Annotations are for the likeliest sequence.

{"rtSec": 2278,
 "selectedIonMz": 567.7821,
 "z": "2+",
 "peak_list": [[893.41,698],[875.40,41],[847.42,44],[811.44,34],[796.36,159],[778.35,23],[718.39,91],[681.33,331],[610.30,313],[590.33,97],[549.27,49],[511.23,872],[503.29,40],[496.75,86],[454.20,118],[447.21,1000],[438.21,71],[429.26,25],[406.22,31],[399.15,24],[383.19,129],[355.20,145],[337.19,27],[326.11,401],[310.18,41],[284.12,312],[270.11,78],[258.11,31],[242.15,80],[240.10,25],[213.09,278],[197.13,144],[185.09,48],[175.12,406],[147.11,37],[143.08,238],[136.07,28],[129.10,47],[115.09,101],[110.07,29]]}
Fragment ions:
| m/z | ion |
|---|---|
| 115.09 | a2 |
| 143.08 | b2 |
| 175.12 | y1 |
| 185.09 | PD-28 internal |
| 197.13 | VP internal |
| 213.09 | PD internal |
| 242.15 | b3 |
| 284.12 | PDA internal |
| 326.11 | y2 |
| 383.19 | AVPD internal |
| 438.21 | y8-18^2 |
| 447.21 | y8^2 |
| 454.20 | y3 |
| 496.75 | y9^2 |
| 511.23 | y4 |
| 610.30 | y5 |
| 681.33 | y6 |
| 778.35 | y7-18 |
| 796.36 | y7 |
| 875.40 | y8-18 |
| 893.41 | y8 |
Best candidate: AAVPDAVGKC[Trioxidation]R
Conf.: 85%
Other candidates: none close
PTMs: trioxidation on C10
Chemical formula: C45H79N15O17S
Calculated monoisotopic mass: 1133.5499 Da
Precursor mass error: -0.2 ppm
Explained intensity: 86%
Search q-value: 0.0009
Neutral mass: 1133.550 Da

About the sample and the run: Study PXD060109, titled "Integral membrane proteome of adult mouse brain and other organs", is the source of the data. The sample was taken from Mus musculus. Experimental condition: genotype: wild type; material: kidney; extract: integral membrane fraction (carbonate-extracted); time: adult. Proteins were subjected to digestion with trypsin.